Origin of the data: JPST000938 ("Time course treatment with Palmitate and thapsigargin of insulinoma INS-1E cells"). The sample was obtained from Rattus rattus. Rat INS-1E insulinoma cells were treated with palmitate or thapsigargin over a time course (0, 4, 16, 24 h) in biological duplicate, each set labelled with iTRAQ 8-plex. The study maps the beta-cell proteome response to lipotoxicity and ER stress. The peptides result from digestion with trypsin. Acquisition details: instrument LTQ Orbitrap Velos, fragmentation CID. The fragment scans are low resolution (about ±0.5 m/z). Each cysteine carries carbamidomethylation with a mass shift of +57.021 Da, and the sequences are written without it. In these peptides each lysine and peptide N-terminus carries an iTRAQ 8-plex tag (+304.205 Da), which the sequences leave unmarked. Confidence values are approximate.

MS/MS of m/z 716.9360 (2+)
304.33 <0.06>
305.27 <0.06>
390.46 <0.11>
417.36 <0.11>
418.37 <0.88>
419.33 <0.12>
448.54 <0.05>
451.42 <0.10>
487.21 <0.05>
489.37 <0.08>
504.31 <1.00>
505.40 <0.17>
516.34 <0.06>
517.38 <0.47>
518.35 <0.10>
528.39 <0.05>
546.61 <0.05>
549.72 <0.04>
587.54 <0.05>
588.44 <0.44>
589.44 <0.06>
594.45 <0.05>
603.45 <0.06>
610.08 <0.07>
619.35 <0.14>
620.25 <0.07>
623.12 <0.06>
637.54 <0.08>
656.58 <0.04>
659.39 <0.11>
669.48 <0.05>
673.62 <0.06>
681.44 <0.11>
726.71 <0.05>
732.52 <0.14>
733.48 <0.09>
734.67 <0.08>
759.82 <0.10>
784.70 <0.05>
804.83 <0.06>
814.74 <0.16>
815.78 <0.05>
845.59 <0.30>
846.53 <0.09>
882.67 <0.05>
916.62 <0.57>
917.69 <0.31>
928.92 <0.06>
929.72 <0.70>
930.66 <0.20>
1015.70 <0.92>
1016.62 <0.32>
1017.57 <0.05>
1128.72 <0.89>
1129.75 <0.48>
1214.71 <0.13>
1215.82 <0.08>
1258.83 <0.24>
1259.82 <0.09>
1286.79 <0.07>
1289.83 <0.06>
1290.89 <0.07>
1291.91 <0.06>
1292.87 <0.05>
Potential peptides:
1. LVALLDTLDR, probability 99%
PTMs: only the fixed ones | Chemical formula: C57[13C]7H113N16[15N]O19 | Monoisotopic mass: 1431.8604 Da | Precursor mass error: -2.0 ppm | Bonds covered: 7 of 9 | Source protein: Serine/threonine-protein phosphatase 2A activator (Ptpa, A0ABK0L0P6) | Location: 77-86 | Observed mass: 1431.857 Da | Residues whose order the peaks leave open: T7-D9
Assigned peaks: 504.31 -> y4+, 619.35 -> y5+, 732.52 -> y6+, 845.59 -> y7+, 916.62 -> y8+, 1015.70 -> y9+, 418.37 -> b1+, 517.38 -> b2+, 588.44 -> b3+, 814.74 -> b5+, 929.72 -> b6+, 1258.83 -> b9+, 390.46 -> a1+, 489.37 -> a2+, 673.62 -> a4+, 419.33 -> b1+ isotope, 505.40 -> y4+ isotope, 518.35 -> b2+ isotope, 589.44 -> b3+ isotope, 620.25 -> y5+ isotope, 815.78 -> b5+ isotope, 846.53 -> y7+ isotope, 917.69 -> y8+ isotope, 930.66 -> b6+ isotope, 1016.62 -> y9+ isotope, 1259.82 -> b9+ isotope